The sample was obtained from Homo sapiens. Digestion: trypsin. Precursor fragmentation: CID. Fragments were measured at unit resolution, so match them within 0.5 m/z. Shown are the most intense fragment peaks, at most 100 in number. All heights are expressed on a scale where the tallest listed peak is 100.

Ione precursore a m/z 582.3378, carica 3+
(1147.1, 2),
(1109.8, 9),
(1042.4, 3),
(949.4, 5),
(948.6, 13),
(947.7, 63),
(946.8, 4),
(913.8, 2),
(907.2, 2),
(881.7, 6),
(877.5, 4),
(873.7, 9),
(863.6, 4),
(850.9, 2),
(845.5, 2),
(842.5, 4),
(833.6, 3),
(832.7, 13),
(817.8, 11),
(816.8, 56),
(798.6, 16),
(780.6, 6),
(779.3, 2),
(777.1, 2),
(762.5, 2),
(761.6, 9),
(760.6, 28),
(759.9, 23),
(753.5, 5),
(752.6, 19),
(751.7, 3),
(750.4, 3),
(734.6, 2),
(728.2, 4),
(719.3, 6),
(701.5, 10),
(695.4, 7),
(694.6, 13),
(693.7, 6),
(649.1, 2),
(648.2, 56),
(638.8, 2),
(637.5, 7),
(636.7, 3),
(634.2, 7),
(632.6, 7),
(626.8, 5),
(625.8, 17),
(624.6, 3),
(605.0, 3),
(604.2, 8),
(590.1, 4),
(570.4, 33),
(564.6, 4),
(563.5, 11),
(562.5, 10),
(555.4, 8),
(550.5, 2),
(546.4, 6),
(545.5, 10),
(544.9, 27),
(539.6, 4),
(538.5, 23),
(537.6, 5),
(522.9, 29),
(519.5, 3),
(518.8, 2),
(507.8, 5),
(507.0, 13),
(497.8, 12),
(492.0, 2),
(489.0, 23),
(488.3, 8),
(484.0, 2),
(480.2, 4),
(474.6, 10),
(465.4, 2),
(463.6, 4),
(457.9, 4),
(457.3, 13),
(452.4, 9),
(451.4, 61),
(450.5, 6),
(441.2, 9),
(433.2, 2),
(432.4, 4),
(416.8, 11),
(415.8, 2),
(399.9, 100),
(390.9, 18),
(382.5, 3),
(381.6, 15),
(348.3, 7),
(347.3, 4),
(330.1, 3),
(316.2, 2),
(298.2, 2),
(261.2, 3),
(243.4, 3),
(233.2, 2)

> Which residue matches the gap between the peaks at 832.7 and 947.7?
Observed 115.0, residue mass 115.0, matched to aspartate (D).

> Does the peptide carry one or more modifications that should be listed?
Yes. Modification list: a TMTpro tag on the N-terminus and a TMTpro tag on K10.

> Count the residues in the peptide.
It has 10 residues.

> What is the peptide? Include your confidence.
* (tmtpro)-TLLEADPYSK(tmtpro) (confidence 0.99)

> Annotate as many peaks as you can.
b4²⁺ 381.6
y4²⁺ 399.9
b5²⁺ 416.8
y1 451.4
y1 13C 452.4
y5²⁺ 457.3
b6²⁺ 474.6
b2 519.5
b7²⁺ 522.9
y2 538.5
y2 13C 539.6
b3 632.6
b9²⁺ 648.2
y3 701.5
y4-H2O 780.6
y4 798.6
b5 832.7
b5 13C 833.6
b6 947.7
b6 13C 948.6